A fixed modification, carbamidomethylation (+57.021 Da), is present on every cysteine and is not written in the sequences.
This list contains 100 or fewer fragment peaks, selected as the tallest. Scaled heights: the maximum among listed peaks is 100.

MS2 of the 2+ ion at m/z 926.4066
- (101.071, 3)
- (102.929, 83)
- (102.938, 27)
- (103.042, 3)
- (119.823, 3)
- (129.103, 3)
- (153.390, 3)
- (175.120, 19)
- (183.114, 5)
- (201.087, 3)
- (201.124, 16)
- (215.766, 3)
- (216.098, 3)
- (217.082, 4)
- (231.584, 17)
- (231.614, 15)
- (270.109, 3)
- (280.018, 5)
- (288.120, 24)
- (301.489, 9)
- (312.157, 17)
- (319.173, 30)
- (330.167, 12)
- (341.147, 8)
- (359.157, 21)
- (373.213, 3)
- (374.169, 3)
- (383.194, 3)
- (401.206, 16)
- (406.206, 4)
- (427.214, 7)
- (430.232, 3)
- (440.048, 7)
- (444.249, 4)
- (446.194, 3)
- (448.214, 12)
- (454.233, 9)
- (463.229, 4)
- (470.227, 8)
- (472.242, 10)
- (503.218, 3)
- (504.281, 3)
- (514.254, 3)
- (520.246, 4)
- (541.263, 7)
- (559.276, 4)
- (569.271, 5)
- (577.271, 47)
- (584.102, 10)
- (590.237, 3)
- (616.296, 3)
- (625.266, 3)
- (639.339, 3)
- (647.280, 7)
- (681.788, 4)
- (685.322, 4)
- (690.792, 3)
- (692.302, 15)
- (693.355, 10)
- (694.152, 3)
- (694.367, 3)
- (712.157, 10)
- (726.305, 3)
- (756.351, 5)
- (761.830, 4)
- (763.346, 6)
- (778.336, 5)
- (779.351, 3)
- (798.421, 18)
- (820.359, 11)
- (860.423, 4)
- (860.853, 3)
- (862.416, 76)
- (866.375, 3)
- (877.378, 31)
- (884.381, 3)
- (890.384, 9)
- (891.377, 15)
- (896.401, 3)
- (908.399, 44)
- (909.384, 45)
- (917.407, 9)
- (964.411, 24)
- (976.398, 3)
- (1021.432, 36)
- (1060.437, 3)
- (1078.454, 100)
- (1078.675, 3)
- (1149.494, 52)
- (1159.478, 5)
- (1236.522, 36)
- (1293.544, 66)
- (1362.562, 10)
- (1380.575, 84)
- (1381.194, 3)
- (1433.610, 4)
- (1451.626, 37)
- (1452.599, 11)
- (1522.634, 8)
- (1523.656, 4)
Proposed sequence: LSEAASGSAGGSGGADGGGSGSR
Posterior probability: 99%
Mods: none
Chemical formula: C69H114N26O34
Theoretical neutral mass: 1850.7991 Da
Mass error: -0.2 ppm
Share of listed intensity explained: 60%
Bond coverage: 19 of 22
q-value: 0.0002
From protein: Glutaredoxin-related protein 5, mitochondrial (GLRX5, Q5ZK23)
Residues whose order the peaks leave open: L1-S2, G14-A15, G21-S22
Peak identities: 1078.454 -> y14; 1380.575 -> y18; 1293.544 -> y17; 1149.494 -> y15; 577.271 -> y7; 1451.626 -> y19; 1236.522 -> y16; 1021.432 -> y13; 877.378 -> y11; 319.173 -> y3; 964.411 -> y12; 288.120 -> int. SEA; 359.157 -> int. SEAA; 175.120 -> y1; 312.157 -> b3-H2O; 401.206 -> b4; 201.124 -> b2; 692.302 -> y8; 330.167 -> b3; 820.359 -> y10; 1362.562 -> y18-H2O; 472.242 -> b5; 454.233 -> b5-H2O; 917.407 -> p-H2O^2+; 647.280 -> y17^2+; 541.263 -> b6-H2O; 183.114 -> b2-H2O; 756.351 -> b9-H2O; 520.246 -> y6; 217.082 -> int. SE; 685.322 -> b8-H2O; 406.206 -> y4; 761.830 -> y20^2+; 681.788 -> y18-H2O^2+; 559.276 -> b6; 1433.610 -> y19-H2O; 444.249 -> a5; 463.229 -> y5; 690.792 -> y18^2+; 216.098 -> int. ASG; 383.194 -> b4-H2O; 616.296 -> b7; 270.109 -> int. SEA-H2O; 1060.437 -> y14-H2O; 726.305 -> y19^2+; 201.087 -> int. EA; 503.218 -> y6-NH3

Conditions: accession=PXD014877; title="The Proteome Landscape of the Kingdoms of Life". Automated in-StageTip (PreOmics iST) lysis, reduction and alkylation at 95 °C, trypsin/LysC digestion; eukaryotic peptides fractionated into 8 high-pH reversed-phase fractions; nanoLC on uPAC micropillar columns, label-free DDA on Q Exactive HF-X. Conditions of this sample: organism: Gallus gallus; fraction: high-pH fraction 7. Peptides were produced with trypsin as the protease. The data were collected using HCD fragmentation.